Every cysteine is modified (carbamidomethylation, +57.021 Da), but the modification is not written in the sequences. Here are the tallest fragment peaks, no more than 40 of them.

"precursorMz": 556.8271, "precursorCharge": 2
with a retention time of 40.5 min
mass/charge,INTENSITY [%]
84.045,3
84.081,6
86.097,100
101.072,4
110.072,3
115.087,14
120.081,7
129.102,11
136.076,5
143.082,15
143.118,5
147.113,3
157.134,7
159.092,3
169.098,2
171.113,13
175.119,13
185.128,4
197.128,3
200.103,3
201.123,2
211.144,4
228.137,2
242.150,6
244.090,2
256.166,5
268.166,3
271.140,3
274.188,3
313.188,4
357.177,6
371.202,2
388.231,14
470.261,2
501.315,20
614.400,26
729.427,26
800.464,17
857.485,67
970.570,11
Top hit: AALGADLLNVR (firm)
Molecular formula: C48H85N15O15 | Error: +4.2 ppm | Explained intensity: 84% | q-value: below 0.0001 | Neutral mass: 1111.640 Da
Matched peaks: y1 (175.119) | y2 (274.188) | y3 (388.231) | y4 (501.315) | y5 (614.400) | y6 (729.427) | y7 (800.464) | y8 (857.485) | y9 (970.570) | b2 (143.082) | b3 (256.166) | b4 (313.188) | y3-NH3 (371.202) | a2 (115.087) | int(LG-CO) (143.118) | int(AL-CO) (157.134) | int(LG) (171.113) | int(AL) (185.128) | int(LN) (228.137) | int(ALG) (242.150) | int(LGAD) (357.177) | L/I immonium (86.097)

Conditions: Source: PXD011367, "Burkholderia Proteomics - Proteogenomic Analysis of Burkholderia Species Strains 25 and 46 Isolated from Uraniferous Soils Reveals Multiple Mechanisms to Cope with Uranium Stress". The sample originates from Burkholderia sp. H5.7(2011). Conditions of this sample: strain: SRS-46; genome: SAMN08567954; material: cells; treatment: uranyl nitrate; dose: 1000 µM uranium; time: 1 day; medium: 4 M medium with 0.04% yeast extract. Proteins were proteolysed with trypsin. Which instrument? Q Exactive.